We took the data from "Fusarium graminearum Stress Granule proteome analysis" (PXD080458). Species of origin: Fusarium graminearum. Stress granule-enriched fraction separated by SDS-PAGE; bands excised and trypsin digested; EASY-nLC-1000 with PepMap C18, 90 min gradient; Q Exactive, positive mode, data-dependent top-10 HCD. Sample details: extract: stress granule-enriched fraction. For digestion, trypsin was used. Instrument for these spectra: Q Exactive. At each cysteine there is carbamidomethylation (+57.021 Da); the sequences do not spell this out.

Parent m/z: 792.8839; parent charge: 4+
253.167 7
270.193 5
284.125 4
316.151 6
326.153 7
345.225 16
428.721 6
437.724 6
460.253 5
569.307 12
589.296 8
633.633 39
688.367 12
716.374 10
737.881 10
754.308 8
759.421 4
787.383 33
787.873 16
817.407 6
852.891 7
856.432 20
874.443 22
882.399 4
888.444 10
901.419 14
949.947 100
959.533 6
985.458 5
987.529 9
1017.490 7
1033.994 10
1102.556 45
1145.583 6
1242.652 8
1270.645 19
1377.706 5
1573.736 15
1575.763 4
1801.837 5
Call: LRPSDFASIDPAPPMPESDKEAEVEDLGR - high, 99%
PTMs: none
Molecular formula: C136H214N36O49S
Explained intensity: 84%
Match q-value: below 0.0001
Source protein: Deoxyhypusine hydroxylase (LIA1, Q4HZ35)
Species: Gibberella zeae
What each peak is:
345.225,y3
460.253,y4
589.296,y5
688.367,y6
817.407,y7
888.444,y8
1017.490,y9
1145.583,y10
1573.736,y14
852.891,y15^2+
1801.837,y16
901.419,y16^2+
949.947,y17^2+
633.633,y17^3+
985.458,y18^2+
1033.994,y19^2+
270.193,b2
569.307,b5
716.374,b6
874.443,b8
437.724,b8^2+
987.529,b9
1102.556,b10
1270.645,b12
253.167,b2-17
856.432,b8-18
428.721,b8-18^2+
959.533,a9
1242.652,a12
284.125,int. DPA
316.151,int. SID
326.153,int. PPM